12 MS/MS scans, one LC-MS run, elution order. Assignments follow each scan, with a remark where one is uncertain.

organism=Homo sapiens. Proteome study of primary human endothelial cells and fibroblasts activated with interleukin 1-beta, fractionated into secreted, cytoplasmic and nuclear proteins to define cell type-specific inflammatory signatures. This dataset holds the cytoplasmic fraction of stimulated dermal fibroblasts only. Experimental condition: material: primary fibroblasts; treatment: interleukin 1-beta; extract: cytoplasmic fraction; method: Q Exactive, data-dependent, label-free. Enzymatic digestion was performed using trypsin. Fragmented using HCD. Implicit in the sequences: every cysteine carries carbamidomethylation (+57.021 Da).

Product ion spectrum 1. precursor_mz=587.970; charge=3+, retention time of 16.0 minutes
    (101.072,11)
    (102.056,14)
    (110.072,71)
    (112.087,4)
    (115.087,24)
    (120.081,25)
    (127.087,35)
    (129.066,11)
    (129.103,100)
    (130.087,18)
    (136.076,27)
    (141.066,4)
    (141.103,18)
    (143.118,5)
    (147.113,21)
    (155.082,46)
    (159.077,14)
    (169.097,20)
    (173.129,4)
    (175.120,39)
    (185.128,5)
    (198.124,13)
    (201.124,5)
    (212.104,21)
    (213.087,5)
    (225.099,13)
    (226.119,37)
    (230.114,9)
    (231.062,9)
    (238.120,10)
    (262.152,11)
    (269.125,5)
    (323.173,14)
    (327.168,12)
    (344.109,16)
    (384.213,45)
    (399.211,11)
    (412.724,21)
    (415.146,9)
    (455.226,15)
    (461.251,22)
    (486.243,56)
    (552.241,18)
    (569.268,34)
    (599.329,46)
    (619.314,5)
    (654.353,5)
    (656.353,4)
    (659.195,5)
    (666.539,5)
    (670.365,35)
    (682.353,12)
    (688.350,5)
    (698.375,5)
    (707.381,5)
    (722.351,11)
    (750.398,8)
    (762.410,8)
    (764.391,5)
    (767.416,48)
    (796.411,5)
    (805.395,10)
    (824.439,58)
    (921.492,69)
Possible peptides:
1. PQTQNLGTPGPALSHSR picked at isotope +1 [90%]
Annotated peaks: y1 = 175.120, y2 = 262.152, y3 = 399.211, y4 = 486.243, y5 = 599.329, y6 = 670.365, y7 = 767.416, y7(2+) = 384.213, y8 = 824.439, y8(2+) = 412.724, y9 = 921.492, y9(2+) = 461.251, b2 = 226.119, b3 = 327.168, b4 = 455.226, b5 = 569.268, b6 = 682.353, b5-17 = 552.241, b7-17 = 722.351, a2 = 198.124, int(PG-28) = 127.087, int(GT-18) = 141.066, int(PA-28) = 141.103, int(PG) = 155.082, int(GT) = 159.077, int(PA) = 169.097, int(LS-28) = 173.129, int(AL) = 185.128, int(LS) = 201.124, int(QT-18) = 212.104, int(SH) = 225.099, int(QT) = 230.114, int(PGPA) = 323.173, Imm-Q = 101.072, Imm-H = 110.072, Imm-R-17 = 112.087

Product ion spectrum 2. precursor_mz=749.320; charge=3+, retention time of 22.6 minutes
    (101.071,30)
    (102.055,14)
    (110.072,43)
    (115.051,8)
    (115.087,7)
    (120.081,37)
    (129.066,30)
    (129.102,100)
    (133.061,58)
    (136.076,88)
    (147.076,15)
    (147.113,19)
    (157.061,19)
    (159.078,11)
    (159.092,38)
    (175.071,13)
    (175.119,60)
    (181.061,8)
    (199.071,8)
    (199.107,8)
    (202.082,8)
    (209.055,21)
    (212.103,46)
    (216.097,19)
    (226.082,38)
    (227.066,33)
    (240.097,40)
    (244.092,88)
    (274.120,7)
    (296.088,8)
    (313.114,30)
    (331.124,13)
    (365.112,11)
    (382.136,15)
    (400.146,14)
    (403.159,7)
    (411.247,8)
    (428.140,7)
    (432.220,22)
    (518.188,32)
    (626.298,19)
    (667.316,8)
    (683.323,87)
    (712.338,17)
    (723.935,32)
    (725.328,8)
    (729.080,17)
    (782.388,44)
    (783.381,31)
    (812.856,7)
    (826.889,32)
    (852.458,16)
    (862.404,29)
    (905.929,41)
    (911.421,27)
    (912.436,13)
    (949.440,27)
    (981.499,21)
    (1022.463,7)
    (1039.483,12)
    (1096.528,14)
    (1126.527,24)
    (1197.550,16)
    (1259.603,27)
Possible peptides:
1. DQSSWQNSDASQEVGGHQER picked at isotope +1 [60%]
2. DQSSWQN[Deamidated]SDASQEVGGHQER [20%]
3. DQSSWQ[Deamidated]NSDASQEVGGHQER [10%]
Annotated peaks (best match): y1 = 175.119, y3 = 432.220, y5 = 626.298, y6 = 683.323, y7 = 782.388, y8 = 911.421, y9 = 1039.483, y10 = 1126.527, y11 = 1197.550, b2 = 244.092, b3 = 331.124, y9-17 = 1022.463, y15-17(2+) = 812.856, b2-18 = 226.082, b2-17 = 227.066, b3-18 = 313.114, b4-18 = 400.146, a2 = 216.097, Imm-Q = 101.071, Imm-E = 102.055, Imm-H = 110.072, Imm-W = 159.092

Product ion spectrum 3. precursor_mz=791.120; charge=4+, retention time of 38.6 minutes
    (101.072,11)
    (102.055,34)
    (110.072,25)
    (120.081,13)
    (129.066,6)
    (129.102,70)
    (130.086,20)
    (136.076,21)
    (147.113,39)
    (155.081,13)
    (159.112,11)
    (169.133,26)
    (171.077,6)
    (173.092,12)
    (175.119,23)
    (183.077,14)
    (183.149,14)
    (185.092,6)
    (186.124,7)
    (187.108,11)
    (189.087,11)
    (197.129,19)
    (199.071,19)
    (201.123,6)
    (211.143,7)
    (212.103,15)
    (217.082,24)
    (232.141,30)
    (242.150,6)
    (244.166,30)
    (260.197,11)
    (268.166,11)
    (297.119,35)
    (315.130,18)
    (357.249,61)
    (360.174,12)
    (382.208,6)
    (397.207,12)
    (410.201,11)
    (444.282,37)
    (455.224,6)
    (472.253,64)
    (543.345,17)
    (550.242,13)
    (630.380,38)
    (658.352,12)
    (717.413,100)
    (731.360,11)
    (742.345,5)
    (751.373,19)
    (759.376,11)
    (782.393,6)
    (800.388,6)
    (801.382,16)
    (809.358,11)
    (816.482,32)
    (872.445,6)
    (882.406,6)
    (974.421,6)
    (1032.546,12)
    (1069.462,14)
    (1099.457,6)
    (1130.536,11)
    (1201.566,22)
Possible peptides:
1. EANLQQNEEKNHSDSSTSESEVSSVSPLK picked at isotope +1 [85%]
Annotated peaks: y1 = 147.113, y2 = 260.197, y3 = 357.249, y4 = 444.282, y5 = 543.345, y6 = 630.380, y7 = 717.413, y8 = 816.482, b3 = 315.130, y1-18 = 129.102, y1-17 = 130.086, b2-18 = 183.077, b3-18 = 297.119, b4-18 = 410.201, b20-18(2+) = 1099.457, a1 = 102.055, a2 = 173.092, int(VS-28) = 159.112, int(ST-18) = 171.077, int(PL-28) = 183.149, int(SP) = 185.092, int(VS) = 187.108, int(ST) = 189.087, int(SE-18) = 199.071, int(PL) = 211.143, int(SE) = 217.082, int(LQ) = 242.150, Imm-Q = 101.072, Imm-H = 110.072

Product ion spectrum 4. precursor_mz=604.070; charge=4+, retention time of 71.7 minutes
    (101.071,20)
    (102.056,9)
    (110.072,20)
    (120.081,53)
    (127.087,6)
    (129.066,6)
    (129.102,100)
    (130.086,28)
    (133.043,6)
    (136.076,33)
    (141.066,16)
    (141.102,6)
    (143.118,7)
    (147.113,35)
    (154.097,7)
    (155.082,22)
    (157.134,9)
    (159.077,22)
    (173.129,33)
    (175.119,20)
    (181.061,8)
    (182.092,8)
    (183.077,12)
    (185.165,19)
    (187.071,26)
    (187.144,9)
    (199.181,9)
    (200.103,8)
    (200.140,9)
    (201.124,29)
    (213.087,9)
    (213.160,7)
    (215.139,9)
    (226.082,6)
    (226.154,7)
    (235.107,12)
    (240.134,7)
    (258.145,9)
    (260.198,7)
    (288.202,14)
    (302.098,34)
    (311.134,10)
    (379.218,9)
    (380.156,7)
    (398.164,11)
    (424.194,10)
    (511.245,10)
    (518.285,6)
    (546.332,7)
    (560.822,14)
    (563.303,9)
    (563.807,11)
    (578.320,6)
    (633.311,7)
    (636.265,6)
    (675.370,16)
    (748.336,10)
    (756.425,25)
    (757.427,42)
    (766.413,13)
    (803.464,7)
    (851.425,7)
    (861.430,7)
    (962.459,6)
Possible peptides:
1. QAQNPDQGPKLDLGFKEGQTIK picked at isotope +1 [90%]
Annotated peaks: y1 = 147.113, y2 = 260.198, y5 = 546.332, y6 = 675.370, y7 = 803.464, y10(2+) = 560.822, b2 = 200.103, y1-18 = 129.102, y1-17 = 130.086, b2-18 = 182.092, b2-17 = 183.077, b3-17 = 311.134, b4-18 = 424.194, b6-18 = 636.265, a1 = 101.071, Imm-E = 102.056, Imm-F = 120.081

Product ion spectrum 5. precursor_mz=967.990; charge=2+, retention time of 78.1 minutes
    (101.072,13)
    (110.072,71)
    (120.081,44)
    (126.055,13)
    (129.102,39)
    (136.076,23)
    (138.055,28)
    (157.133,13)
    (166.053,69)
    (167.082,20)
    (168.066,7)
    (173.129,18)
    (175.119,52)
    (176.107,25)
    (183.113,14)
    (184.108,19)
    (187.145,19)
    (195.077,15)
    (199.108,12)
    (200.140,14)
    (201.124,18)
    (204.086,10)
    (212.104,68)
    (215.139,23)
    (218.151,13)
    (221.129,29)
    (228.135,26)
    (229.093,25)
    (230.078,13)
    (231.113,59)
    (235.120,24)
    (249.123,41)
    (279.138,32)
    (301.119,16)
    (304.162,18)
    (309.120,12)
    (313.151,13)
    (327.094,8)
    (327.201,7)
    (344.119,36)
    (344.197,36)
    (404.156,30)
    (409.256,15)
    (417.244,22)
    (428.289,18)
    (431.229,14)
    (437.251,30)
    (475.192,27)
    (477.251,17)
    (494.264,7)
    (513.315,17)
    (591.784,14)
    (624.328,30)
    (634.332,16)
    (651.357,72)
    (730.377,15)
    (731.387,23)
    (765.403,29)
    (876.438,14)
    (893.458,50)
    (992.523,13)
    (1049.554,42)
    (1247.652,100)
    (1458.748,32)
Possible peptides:
1. FTLNPN[Deamidated]PTGVQNPHIER [50%]
2. FTLN[Deamidated]PNPTGVQNPHIER [45%]
Annotated peaks (best match): y1 = 175.119, y2 = 304.162, y3 = 417.244, y5 = 651.357, y6 = 765.403, y7 = 893.458, y8 = 992.523, y9 = 1049.554, y11 = 1247.652, y11(2+) = 624.328, y13(2+) = 730.377, b2 = 249.123, y5-17 = 634.332, y7-17 = 876.438, b2-18 = 231.113, b3-18 = 344.197, a2 = 221.129, int(NP-28) = 184.108, int(TL-28) = 187.145, int(PT) = 199.108, int(LN-28) = 200.140, int(NP) = 212.104, int(TL) = 215.139, int(LN) = 228.135, int(PH) = 235.120, Imm-Q = 101.072, Imm-H = 110.072, Imm-F = 120.081

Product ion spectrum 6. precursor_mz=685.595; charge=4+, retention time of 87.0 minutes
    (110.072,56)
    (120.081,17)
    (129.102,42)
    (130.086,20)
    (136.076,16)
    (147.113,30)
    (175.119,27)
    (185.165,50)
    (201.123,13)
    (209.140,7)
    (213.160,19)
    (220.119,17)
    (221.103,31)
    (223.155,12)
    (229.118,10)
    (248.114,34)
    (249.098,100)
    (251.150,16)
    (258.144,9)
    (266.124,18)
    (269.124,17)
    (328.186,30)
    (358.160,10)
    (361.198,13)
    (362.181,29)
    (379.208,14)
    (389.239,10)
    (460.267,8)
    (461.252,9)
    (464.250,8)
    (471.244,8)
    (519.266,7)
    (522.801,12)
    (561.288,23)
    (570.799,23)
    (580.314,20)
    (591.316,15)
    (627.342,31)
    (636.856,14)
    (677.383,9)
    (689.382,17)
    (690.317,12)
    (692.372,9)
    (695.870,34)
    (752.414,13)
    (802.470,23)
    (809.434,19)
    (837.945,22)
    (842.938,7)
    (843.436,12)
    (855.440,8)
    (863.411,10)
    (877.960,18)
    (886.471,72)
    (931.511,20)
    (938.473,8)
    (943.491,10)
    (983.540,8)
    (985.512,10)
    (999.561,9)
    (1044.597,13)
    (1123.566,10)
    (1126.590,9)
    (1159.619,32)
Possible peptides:
1. QHIVNDM[Oxidation]NPGNLHLFINAYNSRR [99%]
Annotated peaks: y1 = 175.119, y9(2+) = 570.799, y10(2+) = 627.342, y11(2+) = 695.870, y11(3+) = 464.250, y12(2+) = 752.414, y13(2+) = 809.434, y14(2+) = 837.945, y15(2+) = 886.471, y15(3+) = 591.316, y16(2+) = 943.491, b2 = 266.124, b3 = 379.208, y7-17 = 863.411, y9-17 = 1123.566, y15-17(2+) = 877.960, b2-18 = 248.114, b2-17 = 249.098, b3-18 = 361.198, b3-17 = 362.181, b4-18 = 460.267, b4-17 = 461.252, b6-17 = 690.317, int(IV-28) = 185.165, int(IV) = 213.160, int(HI-28) = 223.155, int(HI) = 251.150, int(NPG) = 269.124, int(PGNLH) = 519.266, Imm-H = 110.072, Imm-F = 120.081, Imm-Y = 136.076

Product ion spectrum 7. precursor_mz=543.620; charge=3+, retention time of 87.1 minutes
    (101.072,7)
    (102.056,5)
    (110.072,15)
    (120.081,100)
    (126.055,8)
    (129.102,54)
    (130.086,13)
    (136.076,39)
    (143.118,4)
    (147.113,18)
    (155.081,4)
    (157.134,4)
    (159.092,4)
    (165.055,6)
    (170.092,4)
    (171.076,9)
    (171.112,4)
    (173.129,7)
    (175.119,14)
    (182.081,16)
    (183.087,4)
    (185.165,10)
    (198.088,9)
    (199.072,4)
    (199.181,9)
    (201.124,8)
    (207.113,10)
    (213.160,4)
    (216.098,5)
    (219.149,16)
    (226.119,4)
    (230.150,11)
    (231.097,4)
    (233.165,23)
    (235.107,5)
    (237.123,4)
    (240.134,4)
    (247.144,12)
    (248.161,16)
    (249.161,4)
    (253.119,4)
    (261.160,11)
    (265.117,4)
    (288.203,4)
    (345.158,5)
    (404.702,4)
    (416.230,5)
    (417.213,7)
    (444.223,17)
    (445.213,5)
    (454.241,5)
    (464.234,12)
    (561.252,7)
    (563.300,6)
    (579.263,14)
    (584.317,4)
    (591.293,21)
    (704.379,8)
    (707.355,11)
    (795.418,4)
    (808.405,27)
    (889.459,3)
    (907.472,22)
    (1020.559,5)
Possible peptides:
1. QSFVFIVTKDSETK [90%]
Annotated peaks: y1 = 147.113, y2 = 248.161, y4 = 464.234, y5 = 579.263, y6 = 707.355, y7 = 808.405, y7(2+) = 404.702, y8 = 907.472, y8(2+) = 454.241, y9 = 1020.559, y10(2+) = 584.317, b2 = 216.098, y1-18 = 129.102, y1-17 = 130.086, y2-18 = 230.150, y5-18 = 561.252, y8-18 = 889.459, b2-18 = 198.088, b2-17 = 199.072, b3-18 = 345.158, b4-18 = 444.223, b4-17 = 445.213, b5-18 = 591.293, b6-18 = 704.379, a1 = 101.072, int(VT-28) = 173.129, int(IV-28) = 185.165, int(VT) = 201.124, int(SF-28) = 207.113, int(IV) = 213.160, int(FV-28) = 219.149, int(ET) = 231.097, int(FI-28) = 233.165, int(SF) = 235.107, int(FV) = 247.144, int(FI) = 261.160, Imm-E = 102.056, Imm-F = 120.081

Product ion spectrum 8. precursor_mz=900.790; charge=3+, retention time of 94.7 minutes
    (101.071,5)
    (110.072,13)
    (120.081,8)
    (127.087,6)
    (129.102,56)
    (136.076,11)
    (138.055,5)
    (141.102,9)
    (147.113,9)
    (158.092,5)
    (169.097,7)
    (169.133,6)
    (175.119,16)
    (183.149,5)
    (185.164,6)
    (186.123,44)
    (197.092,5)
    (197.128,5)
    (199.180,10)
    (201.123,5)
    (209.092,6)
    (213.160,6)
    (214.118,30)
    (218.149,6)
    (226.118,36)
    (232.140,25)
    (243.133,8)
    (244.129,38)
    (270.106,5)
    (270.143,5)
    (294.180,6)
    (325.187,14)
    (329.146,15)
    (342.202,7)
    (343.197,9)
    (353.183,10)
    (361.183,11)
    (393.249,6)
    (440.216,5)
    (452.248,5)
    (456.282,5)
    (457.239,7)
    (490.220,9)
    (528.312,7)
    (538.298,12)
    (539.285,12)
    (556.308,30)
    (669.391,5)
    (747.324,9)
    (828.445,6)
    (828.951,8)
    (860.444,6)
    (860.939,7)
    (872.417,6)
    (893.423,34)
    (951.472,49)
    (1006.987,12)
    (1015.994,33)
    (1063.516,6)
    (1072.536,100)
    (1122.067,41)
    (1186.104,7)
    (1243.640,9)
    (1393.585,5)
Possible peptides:
1. NVDKVLEVPPVVYSRQEQEEEGR picked at isotope +1 [90%]
Annotated peaks: y1 = 175.119, y2 = 232.140, y3 = 361.183, y4 = 490.220, y6 = 747.324, y16(2+) = 951.472, y17(2+) = 1015.994, y18(2+) = 1072.536, y19(2+) = 1122.067, y20(2+) = 1186.104, y21(2+) = 1243.640, b2 = 214.118, b3 = 329.146, b4 = 457.239, b5 = 556.308, b6 = 669.391, y1-17 = 158.092, y11-17 = 1393.585, y15-17(2+) = 893.423, y17-18(2+) = 1006.987, y18-18(2+) = 1063.516, b2-17 = 197.092, b4-17 = 440.216, b5-18 = 538.298, b5-17 = 539.285, b5-17(2+) = 270.143, a2 = 186.123, a5 = 528.312, int(VP-28) = 169.133, int(VL-28) = 185.164, int(VP) = 197.128, int(VL) = 213.160, int(LE) = 243.133, int(DK) = 244.129, int(VPP) = 294.180, int(VLE) = 342.202, int(VDK) = 343.197, int(VPPV) = 393.249, int(DKVL) = 456.282, Imm-Q = 101.071, Imm-Y = 136.076

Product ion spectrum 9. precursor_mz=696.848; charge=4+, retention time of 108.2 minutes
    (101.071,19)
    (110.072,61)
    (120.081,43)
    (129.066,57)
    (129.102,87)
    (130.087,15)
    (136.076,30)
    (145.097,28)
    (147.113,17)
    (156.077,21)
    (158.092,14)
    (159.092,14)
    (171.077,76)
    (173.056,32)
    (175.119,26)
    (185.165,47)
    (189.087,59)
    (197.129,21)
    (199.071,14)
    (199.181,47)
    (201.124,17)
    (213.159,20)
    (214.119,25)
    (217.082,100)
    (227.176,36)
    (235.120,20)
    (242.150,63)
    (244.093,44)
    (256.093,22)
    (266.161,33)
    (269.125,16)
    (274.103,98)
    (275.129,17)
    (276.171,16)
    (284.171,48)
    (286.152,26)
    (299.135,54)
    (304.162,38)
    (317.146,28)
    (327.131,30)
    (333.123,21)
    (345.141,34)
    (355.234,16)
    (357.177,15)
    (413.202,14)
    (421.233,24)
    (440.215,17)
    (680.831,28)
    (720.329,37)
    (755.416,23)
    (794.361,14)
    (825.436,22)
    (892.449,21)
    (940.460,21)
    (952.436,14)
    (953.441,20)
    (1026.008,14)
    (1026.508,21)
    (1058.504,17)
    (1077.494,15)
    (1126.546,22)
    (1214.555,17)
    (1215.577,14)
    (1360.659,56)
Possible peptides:
1. TDGALLVNAM[Oxidation]FFKPHWDEKFHHK [90%]
Annotated peaks: y1 = 147.113, y2 = 284.171, y3 = 421.233, y6 = 825.436, y7 = 940.460, y8 = 1126.546, y10 = 1360.659, y10(2+) = 680.831, b2 = 217.082, b3 = 274.103, b4 = 345.141, y1-18 = 129.102, y1-17 = 130.087, y2-18 = 266.161, b2-18 = 199.071, b3-18 = 256.093, b4-18 = 327.131, b5-18 = 440.215, a2 = 189.087, a4 = 317.146, int(GAL) = 242.150, int(DGA) = 244.093, int(NAM[Oxidation]) = 333.123, int(GALL) = 355.234, int(DGAL) = 357.177, Imm-H = 110.072, Imm-F = 120.081, Imm-W = 159.092

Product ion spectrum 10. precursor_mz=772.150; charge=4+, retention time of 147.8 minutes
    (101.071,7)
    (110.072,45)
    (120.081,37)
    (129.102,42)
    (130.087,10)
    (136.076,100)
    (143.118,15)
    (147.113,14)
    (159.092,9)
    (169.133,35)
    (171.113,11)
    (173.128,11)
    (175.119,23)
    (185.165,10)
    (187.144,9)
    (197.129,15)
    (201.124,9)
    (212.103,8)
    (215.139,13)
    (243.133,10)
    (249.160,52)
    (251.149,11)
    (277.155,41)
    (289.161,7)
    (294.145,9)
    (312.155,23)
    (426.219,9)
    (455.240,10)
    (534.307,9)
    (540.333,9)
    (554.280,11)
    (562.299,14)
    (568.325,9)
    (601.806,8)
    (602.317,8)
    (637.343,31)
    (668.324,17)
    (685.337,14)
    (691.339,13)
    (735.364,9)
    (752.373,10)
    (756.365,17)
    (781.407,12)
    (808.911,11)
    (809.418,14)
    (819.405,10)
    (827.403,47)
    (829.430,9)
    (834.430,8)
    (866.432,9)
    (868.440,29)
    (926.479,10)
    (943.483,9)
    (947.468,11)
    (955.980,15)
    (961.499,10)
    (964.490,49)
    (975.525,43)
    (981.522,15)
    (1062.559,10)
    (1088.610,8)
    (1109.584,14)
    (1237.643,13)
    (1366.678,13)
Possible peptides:
1. LYLEGTGINPVPVDLHEQQLSLNQHNR picked at isotope +1 [75%]
2. LYLEGTGIN[Deamidated]PVPVDLHEQQLSLNQHNR [15%]
Annotated peaks (best match): y1 = 175.119, y2 = 289.161, y3 = 426.219, y4 = 554.280, y5 = 668.324, y6 = 781.407, y7 = 868.440, y8 = 981.522, y9 = 1109.584, y10 = 1237.643, y11 = 1366.678, y12(2+) = 752.373, y13(2+) = 808.911, y14(2+) = 866.432, y16(2+) = 964.490, y18(2+) = 1062.559, b2 = 277.155, b9 = 961.499, y16-17(2+) = 955.980, b9-18 = 943.483, a2 = 249.160, int(GI-28) = 143.118, int(PV-28) = 169.133, int(GI) = 171.113, int(LS-28) = 173.128, int(PV) = 197.129, int(LS) = 201.124, int(NP) = 212.103, int(LE-28) = 215.139, int(LE) = 243.133, int(LH) = 251.149, int(PVD) = 312.155, int(PVDLH) = 562.299, int(PVDLHE) = 691.339, Imm-Q = 101.071, Imm-H = 110.072, Imm-Y = 136.076, y13(2+) iso1 = 809.418

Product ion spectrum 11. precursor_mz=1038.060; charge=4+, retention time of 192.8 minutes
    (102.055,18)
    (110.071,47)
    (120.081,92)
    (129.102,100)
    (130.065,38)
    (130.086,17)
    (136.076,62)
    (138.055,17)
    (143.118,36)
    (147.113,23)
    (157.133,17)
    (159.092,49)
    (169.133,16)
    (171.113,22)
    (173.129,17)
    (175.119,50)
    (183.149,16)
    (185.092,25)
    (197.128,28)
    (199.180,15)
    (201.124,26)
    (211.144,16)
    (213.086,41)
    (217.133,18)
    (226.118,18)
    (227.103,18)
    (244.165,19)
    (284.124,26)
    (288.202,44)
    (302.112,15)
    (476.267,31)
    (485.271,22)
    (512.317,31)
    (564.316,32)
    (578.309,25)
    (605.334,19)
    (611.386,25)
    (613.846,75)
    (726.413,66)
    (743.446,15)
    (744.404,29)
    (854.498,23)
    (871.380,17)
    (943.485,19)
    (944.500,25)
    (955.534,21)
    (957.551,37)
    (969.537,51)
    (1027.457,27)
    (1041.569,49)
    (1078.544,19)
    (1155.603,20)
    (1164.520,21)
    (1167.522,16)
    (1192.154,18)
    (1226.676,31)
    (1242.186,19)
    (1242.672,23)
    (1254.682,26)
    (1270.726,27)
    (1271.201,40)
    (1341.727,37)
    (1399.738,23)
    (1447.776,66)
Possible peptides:
1. RLIEVDKDWVPDAAGTSLYVRPVLIGNEPSLGVSQPTR picked at isotope +1 [90%]
Annotated peaks: y1 = 175.119, y7 = 744.404, y9 = 944.500, y10 = 1041.569, y23(2+) = 1242.186, y26(2+) = 1341.727, y28(2+) = 1447.776, b4 = 512.317, b5 = 611.386, b6 = 726.413, b7 = 854.498, b8 = 969.537, b8(2+) = 485.271, b9 = 1155.603, b9(2+) = 578.309, b10 = 1254.682, b26(3+) = 955.534, b8-18(2+) = 476.267, int(PDA) = 284.124, Imm-E = 102.055, Imm-Y = 136.076, Imm-W = 159.092

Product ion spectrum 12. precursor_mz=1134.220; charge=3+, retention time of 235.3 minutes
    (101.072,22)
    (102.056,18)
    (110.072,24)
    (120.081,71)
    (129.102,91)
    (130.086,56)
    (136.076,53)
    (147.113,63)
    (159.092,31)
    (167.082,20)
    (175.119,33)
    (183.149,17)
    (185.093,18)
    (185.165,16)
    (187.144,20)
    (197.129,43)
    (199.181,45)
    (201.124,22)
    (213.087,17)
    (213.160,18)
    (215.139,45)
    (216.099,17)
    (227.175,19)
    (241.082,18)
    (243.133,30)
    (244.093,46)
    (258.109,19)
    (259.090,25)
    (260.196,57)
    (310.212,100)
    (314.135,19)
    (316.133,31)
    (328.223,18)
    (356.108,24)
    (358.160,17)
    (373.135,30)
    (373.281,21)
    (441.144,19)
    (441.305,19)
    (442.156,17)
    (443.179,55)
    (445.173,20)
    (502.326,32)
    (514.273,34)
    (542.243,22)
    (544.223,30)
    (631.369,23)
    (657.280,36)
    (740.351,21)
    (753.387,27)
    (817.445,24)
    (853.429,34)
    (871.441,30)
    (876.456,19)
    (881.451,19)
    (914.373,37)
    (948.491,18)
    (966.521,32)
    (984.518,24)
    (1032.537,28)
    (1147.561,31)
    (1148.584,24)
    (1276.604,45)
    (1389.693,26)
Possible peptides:
1. LTIIGEEDLPSEEVDQ[Deamidated]ELIEDSQWEEILK [70%]
2. LTIIGEEDLPSEEVDQELIEDSQWEEILK picked at isotope +1 [25%]
Annotated peaks (best match): y1 = 147.113, y2 = 260.196, y3 = 373.281, y3(2+) = 187.144, y4 = 502.326, y5 = 631.369, y6 = 817.445, y8 = 1032.537, y9 = 1147.561, y10 = 1276.604, y11 = 1389.693, b2 = 215.139, b3 = 328.223, b4 = 441.305, b8 = 871.441, b9 = 984.518, y1-18 = 129.102, y1-17 = 130.086, b2-18 = 197.129, b3-18 = 310.212, b8-18 = 853.429, b9-18 = 966.521, int(PS-18) = 167.082, int(PS) = 185.093, int(II-28) = 199.181, int(SQ) = 216.099, int(II) = 227.175, int(EE-18) = 241.082, int(EL) = 243.133, int(EE) = 259.090, int(PSE) = 314.135, int(EDL) = 358.160, int(PSEE) = 443.179, int(WEE) = 445.173, int(PSEEV) = 542.243, Imm-Q = 101.072, Imm-E = 102.056, Imm-W = 159.092